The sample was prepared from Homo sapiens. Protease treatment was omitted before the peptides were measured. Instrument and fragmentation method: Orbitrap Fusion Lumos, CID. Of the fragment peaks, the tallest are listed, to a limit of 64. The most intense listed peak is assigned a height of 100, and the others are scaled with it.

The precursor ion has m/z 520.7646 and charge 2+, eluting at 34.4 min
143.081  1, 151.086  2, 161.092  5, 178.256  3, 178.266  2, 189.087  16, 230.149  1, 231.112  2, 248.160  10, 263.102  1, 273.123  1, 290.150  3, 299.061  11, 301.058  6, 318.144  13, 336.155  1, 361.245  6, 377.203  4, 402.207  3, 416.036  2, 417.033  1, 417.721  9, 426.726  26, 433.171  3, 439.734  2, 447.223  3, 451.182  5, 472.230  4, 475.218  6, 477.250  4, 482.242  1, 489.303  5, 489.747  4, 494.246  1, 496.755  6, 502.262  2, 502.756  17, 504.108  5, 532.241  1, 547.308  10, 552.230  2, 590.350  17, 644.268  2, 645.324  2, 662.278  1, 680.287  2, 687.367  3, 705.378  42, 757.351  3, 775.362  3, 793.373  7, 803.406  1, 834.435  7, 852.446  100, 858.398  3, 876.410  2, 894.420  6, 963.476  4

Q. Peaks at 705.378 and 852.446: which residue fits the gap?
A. Here the gap is 147.068, a match for phenylalanine (F) with its residue mass of 147.068.

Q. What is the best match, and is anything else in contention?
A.
  STFDTQITK (very strong, 99%)

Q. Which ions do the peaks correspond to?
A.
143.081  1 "?", 151.086  2 "?", 161.092  5 "a2", 178.256  3 "?", 178.266  2 "?", 189.087  16 "b2", 230.149  1 "y2-H2O", 231.112  2 "?", 248.160  10 "y2", 263.102  1 "internal FD", 273.123  1 "?", 290.150  3 "?", 299.061  11 "?", 301.058  6 "?", 318.144  13 "b3-H2O", 336.155  1 "b3", 361.245  6 "y3", 377.203  4 "?", 402.207  3 "?", 416.036  2 "?", 417.033  1 "?", 417.721  9 "y7-H2O²⁺", 426.726  26 "y7²⁺", 433.171  3 "b4-H2O", 439.734  2 "?", 447.223  3 "?", 451.182  5 "b4", 472.230  4 "?", 475.218  6 "?", 477.250  4 "y8²⁺", 482.242  1 "?", 489.303  5 "y4", 489.747  4 "?", 494.246  1 "?", 496.755  6 "?", 502.262  2 "?", 502.756  17 "?", 504.108  5 "?", 532.241  1 "?", 547.308  10 "?", 552.230  2 "b5", 590.350  17 "y5", 644.268  2 "?", 645.324  2 "?", 662.278  1 "b6-H2O", 680.287  2 "b6", 687.367  3 "y6-H2O", 705.378  42 "y6", 757.351  3 "?", 775.362  3 "b7-H2O", 793.373  7 "b7", 803.406  1 "?", 834.435  7 "y7-H2O", 852.446  100 "y7", 858.398  3 "?", 876.410  2 "b8-H2O", 894.420  6 "b8", 963.476  4 "?"

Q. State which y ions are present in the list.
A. y2, y3, y4, y5, y6, y7 and y8.

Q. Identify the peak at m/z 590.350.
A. The ion y5 accounts for m/z 590.350: the last 5 residues (TQITK), charge 1+.

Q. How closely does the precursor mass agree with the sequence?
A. Computed m/z 520.7666, giving -3.8 ppm error.

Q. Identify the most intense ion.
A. The ion y7 accounts for m/z 852.446: the last 7 residues (FDTQITK), charge 1+.